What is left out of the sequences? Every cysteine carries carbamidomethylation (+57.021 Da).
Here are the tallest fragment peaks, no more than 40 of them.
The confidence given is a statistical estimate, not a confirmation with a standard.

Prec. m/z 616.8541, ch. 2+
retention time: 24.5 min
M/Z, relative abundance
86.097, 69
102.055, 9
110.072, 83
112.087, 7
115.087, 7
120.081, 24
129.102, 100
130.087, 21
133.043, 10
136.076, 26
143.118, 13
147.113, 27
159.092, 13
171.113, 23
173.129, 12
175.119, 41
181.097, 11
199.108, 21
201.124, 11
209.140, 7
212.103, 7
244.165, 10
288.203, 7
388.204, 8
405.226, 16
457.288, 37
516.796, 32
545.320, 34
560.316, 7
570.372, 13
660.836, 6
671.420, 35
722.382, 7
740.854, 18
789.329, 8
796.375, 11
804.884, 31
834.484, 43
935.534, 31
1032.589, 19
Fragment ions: y1 (175.119), y4 (457.288), y5 (570.372), y6 (671.420), y7 (834.484), y8 (935.534), y9 (1032.589), y9^2 (516.796), y10^2 (560.316), b2 (201.124), a2 (173.129), internal-PT-28 (171.113), internal-PT-18 (181.097), internal-PT (199.108), Imm-L/I (86.097), Imm-R-17 (112.087), Imm-Y (136.076)
Possible sequences:
* ISPTYTLPGKR | 0.99
Molecular formula: C56H93N15O16 | Monoisotopic mass: 1231.6925 Da | Precursor error: +1.0 ppm | Share of listed intensity explained: 48% | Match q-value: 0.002

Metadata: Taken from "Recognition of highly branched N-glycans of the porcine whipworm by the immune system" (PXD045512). The sample was obtained from Trichuris suis. The peptides come from proteins digested with trypsin. Data were collected on Q Exactive.